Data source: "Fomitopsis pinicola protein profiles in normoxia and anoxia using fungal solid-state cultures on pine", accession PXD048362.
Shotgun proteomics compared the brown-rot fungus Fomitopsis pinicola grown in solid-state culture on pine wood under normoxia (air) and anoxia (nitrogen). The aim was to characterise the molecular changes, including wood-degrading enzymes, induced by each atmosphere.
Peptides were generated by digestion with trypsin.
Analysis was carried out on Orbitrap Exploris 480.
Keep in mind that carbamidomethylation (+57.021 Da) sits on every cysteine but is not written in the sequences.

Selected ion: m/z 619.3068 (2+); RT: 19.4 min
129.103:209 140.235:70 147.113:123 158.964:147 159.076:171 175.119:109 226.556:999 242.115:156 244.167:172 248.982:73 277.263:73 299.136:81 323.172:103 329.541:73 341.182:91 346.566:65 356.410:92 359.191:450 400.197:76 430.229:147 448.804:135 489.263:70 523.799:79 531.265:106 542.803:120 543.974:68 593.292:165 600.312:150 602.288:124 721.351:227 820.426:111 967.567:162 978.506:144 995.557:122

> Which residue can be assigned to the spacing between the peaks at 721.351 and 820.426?
The gap equals 99.075 and corresponds to valine (V), which has a residue mass of 99.068.

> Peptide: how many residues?
Number of residues: 12.

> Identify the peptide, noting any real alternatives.
  ASTGTVQYAPDK [almost certain]

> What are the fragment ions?
y(3)+ 359.191; y(6)+ 721.351; y(1)-H2O+ 129.103; b(2)+ 159.076; y(5)+ 593.292; b(3)-H2O+ 242.115; y(4)+ 430.229; y(1)+ 147.113; y(7)+ 820.426; y(10)-H2O++ 531.265; y(3)-H2O+ 341.182; b(4)-H2O+ 299.136

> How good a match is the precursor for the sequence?
Calc. m/z 619.3066, error +0.3 ppm.

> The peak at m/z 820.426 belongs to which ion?
The ion observed at m/z 820.426 is y(7)+. It represents the last 7 residues (VQYAPDK), charge 1+.

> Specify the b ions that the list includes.
b2.

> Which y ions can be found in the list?
y1, y3, y4, y5, y6 and y7.